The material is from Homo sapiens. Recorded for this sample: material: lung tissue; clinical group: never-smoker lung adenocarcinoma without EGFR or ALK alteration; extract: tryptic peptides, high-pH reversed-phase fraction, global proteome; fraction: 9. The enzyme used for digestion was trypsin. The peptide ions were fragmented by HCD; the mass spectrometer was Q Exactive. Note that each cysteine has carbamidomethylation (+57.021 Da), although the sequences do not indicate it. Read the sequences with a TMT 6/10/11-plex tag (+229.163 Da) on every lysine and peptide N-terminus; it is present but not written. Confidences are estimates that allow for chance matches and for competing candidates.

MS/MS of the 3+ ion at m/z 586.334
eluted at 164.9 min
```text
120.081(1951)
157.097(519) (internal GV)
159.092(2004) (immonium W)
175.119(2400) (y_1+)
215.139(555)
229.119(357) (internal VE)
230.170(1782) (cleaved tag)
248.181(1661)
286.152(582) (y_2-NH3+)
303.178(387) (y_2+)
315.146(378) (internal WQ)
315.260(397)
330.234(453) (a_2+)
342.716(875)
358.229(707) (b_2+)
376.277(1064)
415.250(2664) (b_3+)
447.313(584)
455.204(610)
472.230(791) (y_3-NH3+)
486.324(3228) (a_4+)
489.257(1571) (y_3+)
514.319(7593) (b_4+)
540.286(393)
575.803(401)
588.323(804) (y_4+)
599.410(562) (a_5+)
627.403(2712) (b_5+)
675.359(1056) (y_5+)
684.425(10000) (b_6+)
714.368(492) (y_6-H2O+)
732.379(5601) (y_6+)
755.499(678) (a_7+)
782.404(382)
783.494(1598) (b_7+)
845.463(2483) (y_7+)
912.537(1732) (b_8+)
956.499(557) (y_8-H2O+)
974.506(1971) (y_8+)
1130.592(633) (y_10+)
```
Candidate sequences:
#1 GAGVIGVELGSVWQR	high
Modified residues: only the fixed ones
Matched intensity: 86%
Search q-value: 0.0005
From protein: Dihydrolipoyl dehydrogenase, mitochondrial (DLD, P09622)
Protein positions: 220-234
Species: Homo sapiens
Order not shown by the fragments: G1-A2